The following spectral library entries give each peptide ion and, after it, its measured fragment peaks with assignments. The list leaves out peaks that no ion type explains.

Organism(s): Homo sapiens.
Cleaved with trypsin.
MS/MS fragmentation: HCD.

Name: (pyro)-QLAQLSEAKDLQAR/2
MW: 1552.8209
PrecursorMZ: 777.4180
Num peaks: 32
175.119 9 y1
197.128 2 a2
200.103 29 int AQ
246.156 8 y2
268.165 9 a3
296.160 24 b3
313.187 27 int LAQ
374.216 10 y3
396.224 11 a4
424.219 64 b4
487.298 39 y4
537.303 31 b5
565.812 17 y10++
602.325 28 y5
606.327 8 b6-H2O
620.835 5 y11-H2O++
621.329 13 y11-NH3++
624.336 6 b6
629.839 13 y11++
665.359 14 y12++
730.421 25 y6
735.366 5 b7-H2O
768.412 18 precursor-H2O++
768.908 24 precursor-NH3++
801.457 44 y7
912.497 3 y8-H2O
930.501 33 y8
999.515 7 y9-H2O
1017.532 100 y9
1067.539 14 b10
1130.616 39 y10
1180.620 4 b11
Confidence: 0.99

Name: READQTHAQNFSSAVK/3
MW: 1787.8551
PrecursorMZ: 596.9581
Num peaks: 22
110.072 67 imm(H)
129.103 87 y1-H2O
130.087 46 y1-NH3
147.113 98 y1
246.182 17 y2
419.694 75 b7++
455.212 33 b8++
472.216 62 b4
519.241 42 b9++
576.265 62 b10++
591.288 79 precursor-NH3+++
649.800 61 b11++
684.310 41 b12-H2O++
693.312 27 b12++
701.319 68 b6
727.824 74 b13-H2O++
736.837 58 b13++
752.385 28 y7
763.347 100 b14-H2O++
772.348 51 b14++
880.446 39 y8
951.484 63 y9
Confidence: 0.99